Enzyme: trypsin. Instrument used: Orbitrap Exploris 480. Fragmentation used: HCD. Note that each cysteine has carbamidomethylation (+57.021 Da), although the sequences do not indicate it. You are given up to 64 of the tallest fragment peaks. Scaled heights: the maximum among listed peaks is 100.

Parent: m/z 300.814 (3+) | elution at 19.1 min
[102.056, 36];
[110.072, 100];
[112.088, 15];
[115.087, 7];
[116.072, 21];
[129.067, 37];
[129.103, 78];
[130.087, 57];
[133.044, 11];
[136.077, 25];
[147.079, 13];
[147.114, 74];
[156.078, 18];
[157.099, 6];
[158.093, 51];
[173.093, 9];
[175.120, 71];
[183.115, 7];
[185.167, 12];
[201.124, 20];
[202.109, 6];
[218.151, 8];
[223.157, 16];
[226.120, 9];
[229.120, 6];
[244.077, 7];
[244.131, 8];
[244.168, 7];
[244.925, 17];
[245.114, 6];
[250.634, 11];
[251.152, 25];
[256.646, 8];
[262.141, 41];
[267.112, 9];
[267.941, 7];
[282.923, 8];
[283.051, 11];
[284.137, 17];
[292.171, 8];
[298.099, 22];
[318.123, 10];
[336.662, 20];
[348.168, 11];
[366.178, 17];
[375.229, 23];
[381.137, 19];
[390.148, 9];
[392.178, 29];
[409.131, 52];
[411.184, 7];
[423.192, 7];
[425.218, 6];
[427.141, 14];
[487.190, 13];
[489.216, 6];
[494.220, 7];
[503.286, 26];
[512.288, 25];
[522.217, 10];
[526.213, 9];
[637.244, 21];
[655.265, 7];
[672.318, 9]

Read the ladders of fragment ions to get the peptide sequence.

The neutral mass calculated from the precursor m/z 300.814 and charge 3+ is 899.420 Da.

Here is the y series, read from the C-terminus and starting from water plus a proton (19.018):
y1 147.114: +128.096 = K
y2 262.141: +115.027 = D
y3 375.229: +113.088 = L/I
y4 512.288: +137.059 = H
y5 672.318: +160.030 = C(+57.02)
Beyond the last y ion, up to the whole peptide (MH+): 228.11 = a mass that would fit D + L/I, or E + V, or M + P

b ladder as read from the N-terminus, with a proton (1.007) as the base:
b2 229.120: +228.113 = a mass that would fit D + L/I, or E + V, or M + P
b4 526.213: +297.093 = a mass that would fit C(+57.02) + H
MH+ - H2O - last b ion: 356.20 = residues not identified by this step

Putting the steps together: [228.113]CHLDK. This is not a full sequence. L stands for leucine or isoleucine, which have the same mass.

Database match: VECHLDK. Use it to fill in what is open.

VE weighs 228.111, for the gap of 228.113.
Calculated mass 899.417 Da; observed 899.420 Da.

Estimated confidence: 99%
Peak identities: {"immonium E": 102.056, "immonium H": 110.072, "y1-H2O": 129.103, "y1-NH3": 130.087, "immonium C(cam)": 133.044, "y1": 147.114, "a2": 201.124, "b2": 229.120, "y2-H2O": 244.131, "y2-NH3": 245.114, "y4++": 256.646, "y2": 262.141, "y5++": 336.662, "internal-HLD": 366.178, "y3": 375.229, "y6-H2O++": 392.178, "internal-ECH-H2O": 409.131, "internal-CHL": 411.184, "internal-ECH": 427.141, "y4": 512.288, "b4": 526.213, "y5": 672.318}